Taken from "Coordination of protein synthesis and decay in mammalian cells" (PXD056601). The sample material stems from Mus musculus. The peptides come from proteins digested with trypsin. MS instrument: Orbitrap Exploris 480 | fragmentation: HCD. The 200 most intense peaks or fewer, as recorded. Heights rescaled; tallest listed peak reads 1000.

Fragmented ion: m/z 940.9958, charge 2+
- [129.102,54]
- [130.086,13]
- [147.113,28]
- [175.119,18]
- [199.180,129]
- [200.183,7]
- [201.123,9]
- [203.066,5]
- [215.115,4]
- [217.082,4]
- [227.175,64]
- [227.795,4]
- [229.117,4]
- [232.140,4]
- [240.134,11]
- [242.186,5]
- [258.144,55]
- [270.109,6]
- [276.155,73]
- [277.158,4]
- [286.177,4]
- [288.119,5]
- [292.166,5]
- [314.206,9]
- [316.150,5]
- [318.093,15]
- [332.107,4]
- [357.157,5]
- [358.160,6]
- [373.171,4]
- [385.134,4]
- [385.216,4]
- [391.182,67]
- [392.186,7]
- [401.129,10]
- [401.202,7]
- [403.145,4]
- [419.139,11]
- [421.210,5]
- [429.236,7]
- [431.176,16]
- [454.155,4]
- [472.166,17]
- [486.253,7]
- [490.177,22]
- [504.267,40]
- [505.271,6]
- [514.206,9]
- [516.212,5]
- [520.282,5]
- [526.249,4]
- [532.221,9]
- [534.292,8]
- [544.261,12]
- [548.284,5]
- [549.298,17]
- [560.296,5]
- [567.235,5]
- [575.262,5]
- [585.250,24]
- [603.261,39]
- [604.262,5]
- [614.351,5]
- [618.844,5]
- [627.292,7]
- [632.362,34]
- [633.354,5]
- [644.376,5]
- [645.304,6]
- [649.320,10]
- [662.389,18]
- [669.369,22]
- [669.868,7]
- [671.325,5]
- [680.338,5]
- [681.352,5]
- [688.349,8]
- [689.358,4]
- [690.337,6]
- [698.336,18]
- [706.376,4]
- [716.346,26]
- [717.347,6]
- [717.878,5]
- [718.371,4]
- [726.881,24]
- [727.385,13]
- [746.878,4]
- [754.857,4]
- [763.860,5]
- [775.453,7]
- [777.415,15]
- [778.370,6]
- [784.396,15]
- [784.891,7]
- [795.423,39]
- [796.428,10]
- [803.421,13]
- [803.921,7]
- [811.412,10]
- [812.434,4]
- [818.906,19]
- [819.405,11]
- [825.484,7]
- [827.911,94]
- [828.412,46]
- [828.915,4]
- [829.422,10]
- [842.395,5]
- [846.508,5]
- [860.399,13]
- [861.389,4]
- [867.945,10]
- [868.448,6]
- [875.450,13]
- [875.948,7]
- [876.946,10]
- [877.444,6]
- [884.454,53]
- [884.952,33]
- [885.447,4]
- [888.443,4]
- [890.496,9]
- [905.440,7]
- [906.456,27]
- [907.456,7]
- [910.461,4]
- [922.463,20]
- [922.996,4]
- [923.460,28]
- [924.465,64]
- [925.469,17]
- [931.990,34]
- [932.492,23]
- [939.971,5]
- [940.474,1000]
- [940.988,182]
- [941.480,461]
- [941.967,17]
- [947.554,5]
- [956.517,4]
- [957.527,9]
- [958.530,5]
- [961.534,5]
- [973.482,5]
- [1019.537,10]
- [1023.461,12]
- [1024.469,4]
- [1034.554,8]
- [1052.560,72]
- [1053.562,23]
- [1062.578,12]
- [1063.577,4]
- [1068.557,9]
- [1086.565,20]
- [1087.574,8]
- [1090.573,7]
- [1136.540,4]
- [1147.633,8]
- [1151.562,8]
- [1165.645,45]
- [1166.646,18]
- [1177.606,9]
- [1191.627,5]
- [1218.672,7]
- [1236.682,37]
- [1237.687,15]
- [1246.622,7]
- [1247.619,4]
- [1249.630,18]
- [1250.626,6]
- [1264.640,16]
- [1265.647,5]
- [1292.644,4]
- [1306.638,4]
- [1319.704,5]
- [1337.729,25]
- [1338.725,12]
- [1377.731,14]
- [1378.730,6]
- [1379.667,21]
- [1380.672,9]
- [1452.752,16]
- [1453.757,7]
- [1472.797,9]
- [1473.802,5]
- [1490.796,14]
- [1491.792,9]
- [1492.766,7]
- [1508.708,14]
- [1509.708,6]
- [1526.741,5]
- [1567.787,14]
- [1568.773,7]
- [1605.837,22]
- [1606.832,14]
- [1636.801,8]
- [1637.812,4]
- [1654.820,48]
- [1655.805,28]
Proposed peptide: ILSDDTALKEYKIDEK, secure
Molecular formula: C83H137N19O30
Theoretical neutral mass: 1879.9779 Da
Mass error: -0.4 ppm
Explained intensity: 46%
Cleavages seen: 15 of 15
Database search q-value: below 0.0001
Measured neutral mass: 1879.977 Da
Identified fragments: y1-18 at 129.102, y1-17 at 130.086, y1 at 147.113, a2 at 199.180, a2+i at 200.183, LS internal at 201.123, SD internal at 203.066, DT internal at 217.082, b2 at 227.175, ID internal at 229.117, LK internal at 242.186, y2-18 at 258.144, DTA-18 internal at 270.109, y2 at 276.155, y2+i at 277.158, TAL internal at 286.177, DTA internal at 288.119, YK internal at 292.166, b3 at 314.206, LSD internal at 316.150, SDD internal at 318.093, DDT internal at 332.107, IDE internal at 358.160, y3-18 at 373.171, y3 at 391.182, y3+i at 392.186, DTAL internal at 401.202, DDTA internal at 403.145, SDDT internal at 419.139, KEY internal at 421.210, b4 at 429.236, LSDD internal at 431.176, y4-18 at 486.253, y4 at 504.267, y4+i at 505.271, b5-18 at 526.249, LKEY internal at 534.292, b5 at 544.261, KEYK internal at 549.298, y5-18 at 614.351, y10(2+) at 618.844, b6-18 at 627.292, y5 at 632.362, b6 at 645.304, y11(2+) at 669.369, y11(2+)+i at 669.868, a7 at 688.349, a7+i at 689.358, b7-18 at 698.336, b7 at 716.346, b7+i at 717.347, y12-18(2+) at 717.878, y12(2+) at 726.881, y12(2+)+i at 727.385, y6-18 at 777.415, y13(2+) at 784.396, y13(2+)+i at 784.891, y6 at 795.423, y6+i at 796.428, b14(2+) at 803.421, b14(2+)+i at 803.921, b8-18 at 811.412, y14-18(2+) at 818.906, y14-18(2+)+i at 819.405, y14(2+) at 827.911, y14(2+)+i at 828.412, y14(2+)+2i at 828.915, b15(2+) at 867.945, b15(2+)+i at 868.448, y15-18(2+) at 875.450, y15-18(2+)+i at 875.948, y15(2+) at 884.454, y15(2+)+i at 884.952, y15(2+)+2i at 885.447, y7-18 at 906.456, y7-18+i at 907.456, y7 at 924.465, y7+i at 925.469, parent-18(2+) at 931.990, parent-18(2+)+i at 932.492, b9 at 957.527, b9+i at 958.530, y8-18 at 1034.554, y8 at 1052.560, y8+i at 1053.562, b10-18 at 1068.557, b10 at 1086.565, b10+i at 1087.574, y9-18 at 1147.633, y9 at 1165.645, y9+i at 1166.646, y10-18 at 1218.672, y10 at 1236.682, y10+i at 1237.687, b11 at 1249.630, b11+i at 1250.626, y11 at 1337.729, y11+i at 1338.725, b12 at 1377.731, b12+i at 1378.730, y12 at 1452.752, y12+i at 1453.757, b13-18 at 1472.797, b13-18+i at 1473.802, b13 at 1490.796, b13+i at 1491.792, y13 at 1567.787, b14 at 1605.837, b14+i at 1606.832, y14-18 at 1636.801, y14-18+i at 1637.812, y14 at 1654.820